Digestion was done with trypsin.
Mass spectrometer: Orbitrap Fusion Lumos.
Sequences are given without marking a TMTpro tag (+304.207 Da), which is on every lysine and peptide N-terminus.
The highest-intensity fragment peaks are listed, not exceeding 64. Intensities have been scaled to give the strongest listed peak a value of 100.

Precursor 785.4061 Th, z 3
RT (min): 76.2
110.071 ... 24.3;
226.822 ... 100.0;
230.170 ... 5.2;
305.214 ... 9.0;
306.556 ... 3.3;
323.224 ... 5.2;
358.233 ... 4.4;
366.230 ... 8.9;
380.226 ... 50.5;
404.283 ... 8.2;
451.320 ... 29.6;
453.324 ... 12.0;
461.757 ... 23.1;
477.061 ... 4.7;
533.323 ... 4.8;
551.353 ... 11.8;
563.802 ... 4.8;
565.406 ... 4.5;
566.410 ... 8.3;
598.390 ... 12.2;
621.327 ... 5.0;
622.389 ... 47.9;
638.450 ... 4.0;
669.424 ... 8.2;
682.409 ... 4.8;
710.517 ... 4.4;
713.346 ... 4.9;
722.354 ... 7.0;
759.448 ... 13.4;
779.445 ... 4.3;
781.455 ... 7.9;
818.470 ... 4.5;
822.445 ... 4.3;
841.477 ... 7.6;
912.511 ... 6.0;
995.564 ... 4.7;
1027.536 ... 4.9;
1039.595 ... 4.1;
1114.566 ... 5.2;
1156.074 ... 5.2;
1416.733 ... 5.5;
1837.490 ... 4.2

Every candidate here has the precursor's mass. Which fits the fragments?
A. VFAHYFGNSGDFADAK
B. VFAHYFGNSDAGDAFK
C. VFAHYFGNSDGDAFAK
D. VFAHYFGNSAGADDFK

B fits best.

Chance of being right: 99%
Annotation: 110.071 is H immonium; 305.214 is intact tag; 380.226 is b_4++; 404.283 is b_1; 451.320 is y_1; 461.757 is b_5++; 551.353 is b_2; 563.802 is b_7++; 598.390 is y_2; 622.389 is b_3; 669.424 is y_3; 713.346 is b_10-NH3++; 759.448 is b_4; 841.477 is y_5; 912.511 is y_6; 1027.536 is y_7; 1114.566 is y_8